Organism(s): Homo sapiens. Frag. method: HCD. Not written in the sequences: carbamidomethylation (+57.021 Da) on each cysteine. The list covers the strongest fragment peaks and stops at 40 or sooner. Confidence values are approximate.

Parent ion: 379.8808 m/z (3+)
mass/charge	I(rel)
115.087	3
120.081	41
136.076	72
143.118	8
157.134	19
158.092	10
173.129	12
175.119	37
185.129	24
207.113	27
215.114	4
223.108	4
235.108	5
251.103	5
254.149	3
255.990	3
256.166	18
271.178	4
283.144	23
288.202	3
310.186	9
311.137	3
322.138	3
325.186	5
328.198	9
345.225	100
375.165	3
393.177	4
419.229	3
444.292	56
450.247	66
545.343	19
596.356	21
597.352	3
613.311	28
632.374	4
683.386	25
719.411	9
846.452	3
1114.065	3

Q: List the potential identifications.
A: LAAYSSTVGLR (confident, 99%)

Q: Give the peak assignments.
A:
m/z 136.076: Y immonium
m/z 157.134: a2
m/z 158.092: y1-17
m/z 175.119: y1
m/z 185.129: b2
m/z 207.113: int AY-28
m/z 223.108: int YS-28
m/z 235.108: int AY
m/z 251.103: int YS
m/z 256.166: b3
m/z 271.178: y2-17
m/z 288.202: y2
m/z 322.138: int AYS
m/z 328.198: y3-17
m/z 345.225: y3
m/z 393.177: int AAYS
m/z 419.229: b4
m/z 444.292: y4
m/z 545.343: y5
m/z 632.374: y6
m/z 719.411: y7

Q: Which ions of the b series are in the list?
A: b2, b3 and b4.

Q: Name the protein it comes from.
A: Phosphatidylinositol-3,5-bisphosphate 3-phosphatase MTMR14 (MTMR14, Q8NCE2), residues 609 to 619.